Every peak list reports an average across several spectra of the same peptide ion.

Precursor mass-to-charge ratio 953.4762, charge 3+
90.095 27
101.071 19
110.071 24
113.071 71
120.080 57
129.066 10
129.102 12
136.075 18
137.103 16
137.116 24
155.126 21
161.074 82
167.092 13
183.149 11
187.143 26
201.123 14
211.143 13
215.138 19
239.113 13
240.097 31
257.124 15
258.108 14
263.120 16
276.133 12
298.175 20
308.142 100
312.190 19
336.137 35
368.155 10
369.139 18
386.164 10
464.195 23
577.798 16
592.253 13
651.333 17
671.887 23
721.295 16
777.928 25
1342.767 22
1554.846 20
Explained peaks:
mz,ion
101.07,imm. Q
110.07,imm. H
120.08,imm. F
777.93,y13^2
1554.85,y13
Call: [Carboxymethyl]-MFQQEVTITAPNGLHTR[Carboxymethyl]PAAQFVK[Carboxymethyl] (0.60) / ITHFVSSMGTTGTITGVSRFMREQSK (0.15)
More than one peptide fits the precursor and some of the fragments.

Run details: The sample derives from Escherichia coli. Fragmentation = HCD.